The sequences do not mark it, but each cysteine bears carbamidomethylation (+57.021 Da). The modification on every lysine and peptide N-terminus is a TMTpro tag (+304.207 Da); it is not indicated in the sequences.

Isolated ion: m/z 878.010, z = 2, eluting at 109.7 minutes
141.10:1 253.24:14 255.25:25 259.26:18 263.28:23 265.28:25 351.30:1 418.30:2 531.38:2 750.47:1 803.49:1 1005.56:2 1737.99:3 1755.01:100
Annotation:
  750.47 y4
  418.30 b1
  531.38 b2
  803.49 b5
  1005.56 b7
  1755.01 parent
Leading candidate: LISNASDALDK [fairly confident, 90%]
Modified residues: only the fixed ones; Formula: C64[13C]14H133N15[15N]4O25; Bonds covered: 4 of 10; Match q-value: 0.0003; Specificity: one end was not made by the enzyme; Order not shown by the fragments: S3-A5, S6-D7, A8-K11

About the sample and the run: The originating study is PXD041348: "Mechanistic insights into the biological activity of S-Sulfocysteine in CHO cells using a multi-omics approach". The sample was taken from Cricetulus griseus. Sample details: run type: fraction series; strain: CHO-K1 GS; material: cells; extract: tryptic peptides, high pH reversed-phase fraction; fraction: fraction 2. Protease used: trypsin. The peptides were measured on timsTOF Pro.